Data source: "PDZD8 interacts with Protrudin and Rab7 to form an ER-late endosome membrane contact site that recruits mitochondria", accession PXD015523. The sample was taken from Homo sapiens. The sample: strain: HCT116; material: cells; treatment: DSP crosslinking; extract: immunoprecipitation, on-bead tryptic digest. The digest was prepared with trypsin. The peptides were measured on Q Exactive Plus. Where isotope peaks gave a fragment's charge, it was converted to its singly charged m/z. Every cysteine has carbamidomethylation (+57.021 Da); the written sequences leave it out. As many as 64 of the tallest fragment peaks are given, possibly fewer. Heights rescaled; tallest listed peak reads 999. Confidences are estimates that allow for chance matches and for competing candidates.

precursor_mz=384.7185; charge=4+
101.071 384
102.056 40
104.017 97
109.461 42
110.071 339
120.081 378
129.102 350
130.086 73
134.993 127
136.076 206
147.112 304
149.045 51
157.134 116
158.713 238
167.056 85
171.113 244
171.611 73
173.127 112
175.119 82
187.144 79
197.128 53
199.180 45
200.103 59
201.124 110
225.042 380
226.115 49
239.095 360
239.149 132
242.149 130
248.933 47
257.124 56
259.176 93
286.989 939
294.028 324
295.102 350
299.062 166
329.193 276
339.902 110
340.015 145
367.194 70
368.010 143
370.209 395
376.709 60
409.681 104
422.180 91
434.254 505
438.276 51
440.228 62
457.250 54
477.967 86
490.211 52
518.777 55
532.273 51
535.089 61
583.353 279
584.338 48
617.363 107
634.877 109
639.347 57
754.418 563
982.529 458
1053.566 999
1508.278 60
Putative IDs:
1) LGAQLADLHLDNKK	99%
Molecular formula: C67H114N20O21; Precursor mass error: -1.2 ppm; Intensity explained: 43%; Cleavages seen: 9 of 13; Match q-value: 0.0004; Neutral mass: 1534.845 Da; Order taken from the database: L1-G2, L10-K13
Peak labels: 101.071 -> imm(Q), 110.071 -> imm(H), 129.102 -> y(1)-H2O+, 130.086 -> y(1)-NH3+, 147.112 -> y(1)+, 171.113 -> b(2)+, 242.149 -> b(3)+, 257.124 -> internal GAQ, 370.209 -> b(4)+, 434.254 -> y(7)++, 518.777 -> y(9)-NH3++, 617.363 -> y(5)+, 639.347 -> y(11)-NH3++, 754.418 -> y(6)+, 982.529 -> y(8)+, 1053.566 -> y(9)+